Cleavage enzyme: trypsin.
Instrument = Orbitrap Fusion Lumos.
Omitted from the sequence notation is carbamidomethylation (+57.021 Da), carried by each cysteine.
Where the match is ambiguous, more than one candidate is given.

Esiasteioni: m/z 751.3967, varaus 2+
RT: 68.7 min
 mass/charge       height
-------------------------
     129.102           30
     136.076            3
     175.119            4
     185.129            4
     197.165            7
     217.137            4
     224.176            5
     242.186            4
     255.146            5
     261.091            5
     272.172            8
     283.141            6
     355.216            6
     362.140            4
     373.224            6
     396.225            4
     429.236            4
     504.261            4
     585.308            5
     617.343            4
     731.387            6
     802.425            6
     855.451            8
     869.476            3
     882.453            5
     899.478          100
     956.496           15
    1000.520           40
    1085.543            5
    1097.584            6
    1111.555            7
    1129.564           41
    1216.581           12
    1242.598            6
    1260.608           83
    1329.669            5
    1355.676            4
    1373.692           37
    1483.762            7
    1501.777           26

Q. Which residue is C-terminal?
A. Arginine, i.e. R.

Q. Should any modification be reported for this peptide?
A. No modification to report.

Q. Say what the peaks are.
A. 175.12 -> y1, 272.17 -> y2, 504.26 -> y4, 617.34 -> y5, 731.39 -> y6, 802.43 -> y7, 899.48 -> y8, 1000.52 -> y9, 1260.61 -> y11, 1373.69 -> y12, 242.19 -> b2, 373.22 -> b3, 255.15 -> y2-NH3, 882.45 -> y8-NH3, 1242.60 -> y11-H2O, 1355.68 -> y12-H2O, 224.18 -> b2-H2O, 355.22 -> b3-H2O, 585.31 -> b5-H2O, 1111.56 -> b10-H2O, 1501.78 -> prec, 261.09 -> internal ME, 283.14 -> internal PAN, 362.14 -> internal MET, 396.23 -> internal PANL

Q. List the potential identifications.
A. KLMETPANLMTPR, 99%

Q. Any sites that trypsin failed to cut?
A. Missed cleavage count: 1; located after K1.